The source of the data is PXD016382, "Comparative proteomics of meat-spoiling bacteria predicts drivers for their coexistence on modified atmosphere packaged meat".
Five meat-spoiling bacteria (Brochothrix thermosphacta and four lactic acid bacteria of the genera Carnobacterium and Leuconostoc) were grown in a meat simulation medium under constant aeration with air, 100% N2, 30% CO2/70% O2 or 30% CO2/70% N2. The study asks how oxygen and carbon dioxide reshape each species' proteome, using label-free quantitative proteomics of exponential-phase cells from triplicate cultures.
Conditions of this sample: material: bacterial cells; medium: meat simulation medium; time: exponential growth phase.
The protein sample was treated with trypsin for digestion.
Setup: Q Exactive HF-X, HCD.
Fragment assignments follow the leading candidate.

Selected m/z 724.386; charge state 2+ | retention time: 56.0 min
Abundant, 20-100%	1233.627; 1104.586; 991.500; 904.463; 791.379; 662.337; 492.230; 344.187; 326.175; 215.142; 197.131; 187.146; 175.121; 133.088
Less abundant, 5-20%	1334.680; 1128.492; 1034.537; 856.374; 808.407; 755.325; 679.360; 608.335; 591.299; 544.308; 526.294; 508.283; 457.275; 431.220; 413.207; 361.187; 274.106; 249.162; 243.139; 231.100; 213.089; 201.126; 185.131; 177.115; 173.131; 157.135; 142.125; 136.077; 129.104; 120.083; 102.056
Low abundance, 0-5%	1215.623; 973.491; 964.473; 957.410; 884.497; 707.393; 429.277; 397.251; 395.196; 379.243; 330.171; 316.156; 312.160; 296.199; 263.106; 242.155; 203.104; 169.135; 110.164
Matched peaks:
102.06 imm. E
173.13 internal LS-CO
175.12 y1
187.15 a2
197.13 b2-H2O
201.13 internal LS
203.10 internal TE-CO
213.09 internal TE-H2O
215.14 b2
231.10 internal TE
243.14 internal EL
312.16 internal ELS-H2O
326.18 b3-H2O
330.17 internal ELS
344.19 b3
361.19 y3
429.28 a4
431.22 internal TELS
457.28 b4
492.23 y4
526.29 b5-H2O
544.31 b5
591.30 y5
662.34 y6
791.38 y7
904.46 y8
973.49 y9-H2O
991.50 y9
1104.59 y10
1215.62 y11-H2O
1233.63 y11
1334.68 y12
Candidates: {"ITELSLEAVMGER": 0.99}
Modifications: none | Bonds covered: 11 of 12 | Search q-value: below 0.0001 | Measured neutral mass: 1446.757 Da | Order not fixed by the main ion series: G11-E12